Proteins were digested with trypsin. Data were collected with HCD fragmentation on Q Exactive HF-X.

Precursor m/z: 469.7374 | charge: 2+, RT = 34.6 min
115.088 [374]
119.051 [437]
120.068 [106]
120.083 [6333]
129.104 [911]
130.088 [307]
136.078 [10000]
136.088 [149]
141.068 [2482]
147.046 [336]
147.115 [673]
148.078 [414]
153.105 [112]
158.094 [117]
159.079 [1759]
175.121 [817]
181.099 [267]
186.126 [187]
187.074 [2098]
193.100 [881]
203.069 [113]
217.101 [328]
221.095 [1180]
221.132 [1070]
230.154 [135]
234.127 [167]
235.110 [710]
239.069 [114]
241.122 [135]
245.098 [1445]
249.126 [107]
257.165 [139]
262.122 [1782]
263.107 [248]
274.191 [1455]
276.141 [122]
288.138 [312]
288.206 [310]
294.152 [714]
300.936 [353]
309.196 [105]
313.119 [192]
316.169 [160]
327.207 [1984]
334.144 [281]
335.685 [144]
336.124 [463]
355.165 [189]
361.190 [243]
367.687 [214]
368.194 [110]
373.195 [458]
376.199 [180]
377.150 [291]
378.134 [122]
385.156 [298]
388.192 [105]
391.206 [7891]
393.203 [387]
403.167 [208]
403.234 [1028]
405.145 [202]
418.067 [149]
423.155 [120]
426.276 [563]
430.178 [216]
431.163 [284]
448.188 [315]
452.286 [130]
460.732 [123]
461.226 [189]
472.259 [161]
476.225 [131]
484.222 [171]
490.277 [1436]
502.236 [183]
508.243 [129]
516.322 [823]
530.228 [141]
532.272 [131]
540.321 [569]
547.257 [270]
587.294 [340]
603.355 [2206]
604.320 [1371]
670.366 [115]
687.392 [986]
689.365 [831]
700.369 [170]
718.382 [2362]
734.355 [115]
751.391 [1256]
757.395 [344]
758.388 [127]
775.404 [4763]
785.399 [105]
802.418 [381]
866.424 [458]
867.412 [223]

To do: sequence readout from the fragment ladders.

Precursor: m/z 469.7374; charge: 2+; neutral mass: 937.460 Da.

Here is the y series, read from the C-terminus and starting from water plus a proton (19.018):
y1 175.121: +156.103 = R
y2 274.191: +99.070 = V
y3 403.234: +129.043 = E
y4 516.322: +113.088 = L/I
y5 603.355: +87.033 = S
y6 718.382: +115.027 = D
y7 775.404: +57.022 = G
Delta mass, final y ion to intact peptide (MH+): 163.06 = Y

b fragments, read from the N-terminus, starting with one proton (1.007):
b2 221.095: +220.088 = perhaps G + Y (order unknown)
b3 336.124: +115.029 = D
b4 423.155: +87.031 = S

Assigned peptide YGDSIEVR, theoretical mass 937.451 Da. The mass differences alone cannot distinguish L from I.

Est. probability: 99%
Peak labels: 175.121 y1, 274.191 y2, 403.234 y3, 516.322 y4, 603.355 y5, 718.382 y6, 775.404 y7, 221.095 b2, 336.124 b3, 423.155 b4, 158.094 y1-17, 257.165 y2-17, 700.369 y6-18, 757.395 y7-18, 405.145 b4-18, 193.100 a2, 460.732 precursor-18^2, 461.226 precursor-17^2, 136.078 immonium Y
Probable co-eluting peptide: ADFNVPM[Oxidation]K [z=2] - 147.115 y1, 187.074 b2, 294.152 y2, 334.144 b3, 391.206 y3, 448.188 b4, 490.277 y4, 547.257 b5, 604.320 y5, 751.391 y6, 866.424 y7